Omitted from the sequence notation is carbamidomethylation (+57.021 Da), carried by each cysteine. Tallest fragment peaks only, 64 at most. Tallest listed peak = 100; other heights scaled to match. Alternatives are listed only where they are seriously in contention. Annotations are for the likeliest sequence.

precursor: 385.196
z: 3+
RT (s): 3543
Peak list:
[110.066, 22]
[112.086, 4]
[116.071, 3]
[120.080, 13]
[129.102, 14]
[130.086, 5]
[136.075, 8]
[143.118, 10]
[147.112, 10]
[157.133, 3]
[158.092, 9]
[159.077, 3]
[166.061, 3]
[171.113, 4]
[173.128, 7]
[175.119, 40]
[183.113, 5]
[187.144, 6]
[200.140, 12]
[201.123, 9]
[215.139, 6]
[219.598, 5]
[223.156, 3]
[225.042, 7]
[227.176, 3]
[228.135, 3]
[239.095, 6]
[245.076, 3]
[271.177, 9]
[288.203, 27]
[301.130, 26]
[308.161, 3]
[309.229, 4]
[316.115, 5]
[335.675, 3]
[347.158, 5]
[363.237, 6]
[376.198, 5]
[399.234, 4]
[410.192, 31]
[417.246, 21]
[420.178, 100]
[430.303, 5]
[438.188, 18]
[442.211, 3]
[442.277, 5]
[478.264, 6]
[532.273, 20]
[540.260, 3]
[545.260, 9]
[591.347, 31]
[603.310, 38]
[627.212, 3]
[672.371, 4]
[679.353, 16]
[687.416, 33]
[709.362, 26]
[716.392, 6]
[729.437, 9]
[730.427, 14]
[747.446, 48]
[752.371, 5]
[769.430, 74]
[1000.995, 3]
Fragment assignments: 175.119 [y1 +R], 288.203 [y2 +L], 417.246 [y3 +E], 532.273 [y4 +D], 603.310 [y5 +A], 716.392 [y6 +I], 301.130 [b2 +HY], 438.188 [b3 +H], 219.598 [b3++], 158.092 [y1-NH3], 271.177 [y2-NH3], 399.234 [y3-H2O], 420.178 [b3-H2O], 410.192 [a3], 245.076 [internal DE], 316.115 [internal ADE], 112.086 [immonium R-NH3], 136.075 [immonium Y]
Candidates: {"HYHIADELR": "99%"}
Intensity explained: 44%
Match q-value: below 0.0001
Residues the ladder does not order: H1-Y2

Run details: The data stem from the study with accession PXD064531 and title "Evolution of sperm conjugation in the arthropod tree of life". Conditions of this sample: organism: Cuerna striata; material: spermatostyles (pooled from several males); extract: SDS-PAGE gel slice, in-gel tryptic digest; fraction: gel slice 2. The protease here was trypsin. The mass spectrometer used for acquisition was Orbitrap Fusion Lumos.